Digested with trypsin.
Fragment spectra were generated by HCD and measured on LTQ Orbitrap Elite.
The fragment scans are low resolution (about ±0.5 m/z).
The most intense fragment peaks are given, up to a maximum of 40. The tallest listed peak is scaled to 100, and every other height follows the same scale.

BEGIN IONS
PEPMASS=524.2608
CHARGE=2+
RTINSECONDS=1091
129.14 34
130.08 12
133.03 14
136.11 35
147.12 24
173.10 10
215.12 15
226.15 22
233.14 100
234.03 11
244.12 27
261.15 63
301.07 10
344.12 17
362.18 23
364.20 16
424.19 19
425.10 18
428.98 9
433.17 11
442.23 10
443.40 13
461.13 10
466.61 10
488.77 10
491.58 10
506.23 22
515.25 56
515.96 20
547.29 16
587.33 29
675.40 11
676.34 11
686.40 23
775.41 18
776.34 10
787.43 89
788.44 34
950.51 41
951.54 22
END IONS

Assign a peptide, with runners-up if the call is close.
1. PYTVYYNK (confidence 99%)

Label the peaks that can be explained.
| m/z | ion |
|---|---|
| 147.12 | y1 |
| 424.19 | y3 |
| 587.33 | y4 |
| 686.40 | y5 |
| 787.43 | y6 |
| 950.51 | y7 |
| 362.18 | b3 |
| 461.13 | b4 |
| 129.14 | y1-18 |
| 344.12 | b3-18 |
| 233.14 | a2 |
| 244.12 | y2-17 or b2-17 |
| 261.15 | y2 or b2 |
| 515.25 | p-18^2 |
| 136.11 | imm Y |
| 788.44 | y6 13C |
| 951.54 | y7 13C |